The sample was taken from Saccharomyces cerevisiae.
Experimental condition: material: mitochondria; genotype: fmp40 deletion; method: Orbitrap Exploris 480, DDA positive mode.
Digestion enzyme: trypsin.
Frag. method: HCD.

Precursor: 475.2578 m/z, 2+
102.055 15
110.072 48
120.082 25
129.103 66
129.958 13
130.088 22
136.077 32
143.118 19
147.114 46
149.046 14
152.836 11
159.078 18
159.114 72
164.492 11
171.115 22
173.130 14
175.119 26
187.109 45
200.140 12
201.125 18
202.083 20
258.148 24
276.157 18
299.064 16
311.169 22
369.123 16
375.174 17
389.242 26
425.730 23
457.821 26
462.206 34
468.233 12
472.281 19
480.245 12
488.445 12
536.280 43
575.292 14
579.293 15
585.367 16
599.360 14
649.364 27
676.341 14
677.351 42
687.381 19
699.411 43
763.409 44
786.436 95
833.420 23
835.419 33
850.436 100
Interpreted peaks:
* 147.11 = y1
* 276.16 = y2
* 389.24 = y3
* 536.28 = y4
* 649.36 = y5
* 763.41 = y6
* 850.44 = y7
* 187.11 = b2
* 129.10 = y1-18
* 130.09 = y1-17
* 258.15 = y2-18
* 472.28 = y4-64
* 585.37 = y5-64
* 699.41 = y6-64
* 833.42 = y7-17
* 159.11 = a2
* 375.17 = int. NIM(ox)
* 462.21 = int. SNIM(ox)
* 102.06 = Imm-E
Interpretation: VSNIM(ox)IEK, probability 99%
Calculated monoisotopic mass: 948.4950 Da | Matched intensity: 50% | Bonds covered: 7 of 7 | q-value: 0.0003 | Source protein: Uncharacterized protein YGL041W-A, mitochondrial (YGL041W-A, P0C5N3) | Protein positions: 81-88 | Organism: Saccharomyces cerevisiae | Residues whose order the peaks leave open: none